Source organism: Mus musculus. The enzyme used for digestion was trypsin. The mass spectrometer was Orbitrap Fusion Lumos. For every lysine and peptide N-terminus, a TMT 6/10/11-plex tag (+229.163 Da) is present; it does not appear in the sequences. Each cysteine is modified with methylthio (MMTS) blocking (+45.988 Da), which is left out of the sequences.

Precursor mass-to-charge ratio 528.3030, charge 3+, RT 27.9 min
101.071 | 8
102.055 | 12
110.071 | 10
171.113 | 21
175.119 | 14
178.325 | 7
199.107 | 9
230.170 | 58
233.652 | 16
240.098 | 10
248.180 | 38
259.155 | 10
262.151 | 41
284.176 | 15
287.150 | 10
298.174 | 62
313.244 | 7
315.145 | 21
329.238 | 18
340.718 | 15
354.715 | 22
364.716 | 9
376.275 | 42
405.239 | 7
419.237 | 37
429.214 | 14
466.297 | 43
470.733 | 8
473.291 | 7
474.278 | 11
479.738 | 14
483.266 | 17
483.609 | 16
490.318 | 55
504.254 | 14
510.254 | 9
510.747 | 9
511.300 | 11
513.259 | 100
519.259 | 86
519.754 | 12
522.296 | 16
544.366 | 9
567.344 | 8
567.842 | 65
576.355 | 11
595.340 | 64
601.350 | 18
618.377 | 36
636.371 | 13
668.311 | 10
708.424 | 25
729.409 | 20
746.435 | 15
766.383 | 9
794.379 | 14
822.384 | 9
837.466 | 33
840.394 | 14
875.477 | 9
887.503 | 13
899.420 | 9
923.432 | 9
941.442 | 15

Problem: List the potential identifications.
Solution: VHELEQQNK (prob. 99%)

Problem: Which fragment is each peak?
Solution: 376.28 -> y1, 490.32 -> y2, 618.38 -> y3, 746.44 -> y4, 875.48 -> y5, 329.24 -> b1, 466.30 -> b2, 233.65 -> b2^2+, 595.34 -> b3, 298.17 -> b3^2+, 708.42 -> b4, 354.72 -> b4^2+, 837.47 -> b5, 419.24 -> b5^2+, 483.27 -> b6^2+, 473.29 -> y2-17, 601.35 -> y3-17, 729.41 -> y4-17, 567.34 -> a3, 522.30 -> precursor-18^3+, 101.07 -> immonium Q, 102.06 -> immonium E, 110.07 -> immonium H, 230.17 -> cleaved tag

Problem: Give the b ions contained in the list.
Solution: b1, b2, b3, b4, b5 and b6.